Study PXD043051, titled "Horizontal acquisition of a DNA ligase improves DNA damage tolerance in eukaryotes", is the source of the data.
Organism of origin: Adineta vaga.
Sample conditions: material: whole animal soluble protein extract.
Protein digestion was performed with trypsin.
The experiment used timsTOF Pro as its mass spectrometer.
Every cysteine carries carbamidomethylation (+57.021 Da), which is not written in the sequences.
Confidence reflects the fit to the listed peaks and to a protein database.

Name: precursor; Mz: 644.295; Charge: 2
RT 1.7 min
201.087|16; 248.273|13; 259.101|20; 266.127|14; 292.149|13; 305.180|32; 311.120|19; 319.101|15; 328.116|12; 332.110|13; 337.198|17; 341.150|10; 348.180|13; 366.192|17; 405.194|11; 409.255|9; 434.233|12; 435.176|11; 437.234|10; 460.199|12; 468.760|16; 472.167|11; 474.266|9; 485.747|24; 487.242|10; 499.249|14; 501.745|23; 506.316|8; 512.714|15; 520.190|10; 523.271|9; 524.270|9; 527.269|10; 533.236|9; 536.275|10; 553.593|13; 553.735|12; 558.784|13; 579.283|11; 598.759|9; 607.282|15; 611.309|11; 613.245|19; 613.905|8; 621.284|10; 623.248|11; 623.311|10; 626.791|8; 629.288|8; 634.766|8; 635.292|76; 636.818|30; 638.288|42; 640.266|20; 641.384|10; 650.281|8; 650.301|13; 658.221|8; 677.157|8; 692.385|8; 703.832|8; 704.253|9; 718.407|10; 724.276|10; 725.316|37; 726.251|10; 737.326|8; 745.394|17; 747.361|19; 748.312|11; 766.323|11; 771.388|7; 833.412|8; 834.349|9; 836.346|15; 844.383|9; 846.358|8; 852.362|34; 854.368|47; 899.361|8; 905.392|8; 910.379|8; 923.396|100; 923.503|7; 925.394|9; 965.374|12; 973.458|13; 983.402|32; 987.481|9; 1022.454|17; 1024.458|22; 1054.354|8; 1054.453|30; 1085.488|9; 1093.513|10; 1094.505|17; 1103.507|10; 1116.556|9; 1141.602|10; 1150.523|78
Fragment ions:
| m/z | ion |
|---|---|
| 305.180 | y3 |
| 434.233 | y4 |
| 650.301 | y6 |
| 852.362 | y8 |
| 923.396 | y9 |
| 1022.454 | y10 |
| 1093.513 | y11 |
| 1150.523 | y12 |
| 266.127 | b3 |
| 523.271 | b6 |
| 638.288 | b7 |
| 725.316 | b8 |
| 854.368 | b9 |
| 983.402 | b10 |
| 1054.453 | b11 |
| 748.312 | y7-17 |
| 834.349 | y8-18 |
| 905.392 | y9-18 |
| 836.346 | b9-18 |
| 635.292 | precursor-18(2+) |
| 332.110 | int(DSE) |
Potential peptides:
#1 HGAVASDSEEASK, probability 0.99
Modifications: none
Molecular formula: C51H82N16O23
Backbone bonds with an ion: 11 of 12